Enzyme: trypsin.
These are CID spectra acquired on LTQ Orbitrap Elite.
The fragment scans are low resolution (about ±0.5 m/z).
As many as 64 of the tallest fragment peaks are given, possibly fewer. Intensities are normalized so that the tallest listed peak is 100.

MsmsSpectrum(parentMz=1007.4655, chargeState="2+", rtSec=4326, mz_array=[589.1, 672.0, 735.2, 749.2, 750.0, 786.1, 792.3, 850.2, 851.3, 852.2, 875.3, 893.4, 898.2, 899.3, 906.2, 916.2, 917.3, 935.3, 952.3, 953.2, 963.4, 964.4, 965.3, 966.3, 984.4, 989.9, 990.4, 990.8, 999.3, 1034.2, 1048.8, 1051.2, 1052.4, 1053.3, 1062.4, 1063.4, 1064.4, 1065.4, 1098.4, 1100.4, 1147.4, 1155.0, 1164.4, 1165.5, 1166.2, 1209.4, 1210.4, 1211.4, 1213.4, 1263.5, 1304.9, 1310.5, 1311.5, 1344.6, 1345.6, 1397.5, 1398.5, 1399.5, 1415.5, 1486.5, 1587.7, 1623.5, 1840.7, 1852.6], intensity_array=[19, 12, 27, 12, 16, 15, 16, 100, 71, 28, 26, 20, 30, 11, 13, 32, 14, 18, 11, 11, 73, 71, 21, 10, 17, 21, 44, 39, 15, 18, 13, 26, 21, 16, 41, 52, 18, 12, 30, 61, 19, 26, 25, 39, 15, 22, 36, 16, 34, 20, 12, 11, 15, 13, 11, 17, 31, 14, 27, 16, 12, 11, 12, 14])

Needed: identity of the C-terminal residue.
Arginine (R)

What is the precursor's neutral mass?
Computed: 2012.916 Da. Method: (m/z − 1.00728) × 2.

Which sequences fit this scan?
* IVDC(+57.02)ESTFVITC(+57.02)DEGLR | near certain, 99%

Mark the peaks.
589.1 is y5, 749.2 is y6, 850.2 is y7, 963.4 is y8, 1062.4 is y9, 1209.4 is y10, 1310.5 is y11, 1397.5 is y12, 952.3 is b8, 1051.2 is b9, 1164.4 is b10, 1052.4 is b9 isotope

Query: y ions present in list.
y5, y6, y7, y8, y9, y10, y11 and y12.

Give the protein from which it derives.
Acetyl-coenzyme A synthetase (acsA, B5ZV36, Rhizobium leguminosarum), residues 173 to 189; the same sequence is also encoded elsewhere (other genes: 4).